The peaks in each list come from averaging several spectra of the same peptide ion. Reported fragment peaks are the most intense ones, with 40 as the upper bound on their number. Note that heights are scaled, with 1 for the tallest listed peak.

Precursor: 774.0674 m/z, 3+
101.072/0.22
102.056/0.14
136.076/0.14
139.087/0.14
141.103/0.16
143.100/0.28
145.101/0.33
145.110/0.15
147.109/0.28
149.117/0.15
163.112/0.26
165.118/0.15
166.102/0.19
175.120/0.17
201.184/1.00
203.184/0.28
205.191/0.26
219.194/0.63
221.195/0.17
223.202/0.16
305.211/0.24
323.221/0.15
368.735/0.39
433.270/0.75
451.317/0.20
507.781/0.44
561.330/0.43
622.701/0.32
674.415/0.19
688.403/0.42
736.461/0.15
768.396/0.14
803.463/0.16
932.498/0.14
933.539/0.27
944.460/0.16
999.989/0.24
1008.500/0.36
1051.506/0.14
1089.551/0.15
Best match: (itraq8)-QQIEEATSDYDREK(itraq8), 0.99
PTMs: an iTRAQ 8-plex tag on the N-terminus and an iTRAQ 8-plex tag on K14
Molecular formula: C84[13C]14H158N26[15N]2O36
Calculated mass: 2319.1804 Da
Protein: Chaperonin GroEL (groEL, P0A6F5)
Protein's organism: Escherichia coli
Order not fixed by the main ion series: A6-D9, Y10-D11, R12-E13
Fragment assignments: y1 at 451.317 | y3 at 736.461 | y3++ at 368.735 | y5++ at 507.781 | y13++ at 944.460 | b1 at 433.270 | b2 at 561.330 | b3 at 674.415 | b4 at 803.463 | b5 at 932.498 | precursor-NH3+++ at 768.396 | imm(Q) at 101.072 | imm(E) at 102.056 | imm(Y) at 136.076 | cleaved tag at 305.211

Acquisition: In terms of species, the sample is from Escherichia coli. Frag. method: HCD.